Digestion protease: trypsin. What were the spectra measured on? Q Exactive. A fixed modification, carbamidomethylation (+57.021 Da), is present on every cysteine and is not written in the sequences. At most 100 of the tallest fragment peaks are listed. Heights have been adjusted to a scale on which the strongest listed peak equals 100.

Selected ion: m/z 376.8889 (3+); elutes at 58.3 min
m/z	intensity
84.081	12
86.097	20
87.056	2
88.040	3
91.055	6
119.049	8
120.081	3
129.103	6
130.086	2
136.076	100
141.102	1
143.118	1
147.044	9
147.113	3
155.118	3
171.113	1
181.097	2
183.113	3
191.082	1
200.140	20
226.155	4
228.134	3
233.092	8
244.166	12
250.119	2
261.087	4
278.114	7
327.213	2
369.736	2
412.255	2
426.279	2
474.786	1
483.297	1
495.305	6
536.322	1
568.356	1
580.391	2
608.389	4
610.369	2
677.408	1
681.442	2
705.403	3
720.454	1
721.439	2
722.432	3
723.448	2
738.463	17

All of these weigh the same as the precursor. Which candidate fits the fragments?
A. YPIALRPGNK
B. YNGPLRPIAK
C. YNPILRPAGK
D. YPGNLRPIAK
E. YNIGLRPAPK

Candidate E. Matched b and y ions per candidate: 2 for A, 4 for B, 4 for C, 2 for D and 10 for E.

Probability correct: 0.99
Matched peaks: 136.076 -> Imm-Y, 86.097 -> Imm-L/I, 200.140 -> internal NI-28, 738.463 -> y7, 244.166 -> y2, 84.081 -> Imm-K-17, 278.114 -> b2, 129.103 -> y1-18, 261.087 -> b2-17, 226.155 -> y2-18, 147.113 -> y1, 228.134 -> internal NI, 327.213 -> internal GLR, 250.119 -> a2, 412.255 -> y4, 426.279 -> y8^2+, 369.736 -> y7^2+, 87.056 -> Imm-N, 721.439 -> y7-17, 130.086 -> y1-17, 681.442 -> y6, 483.297 -> y9^2+, 474.786 -> y9-17^2+, 143.118 -> internal IG-28, 568.356 -> y5, 171.113 -> internal IG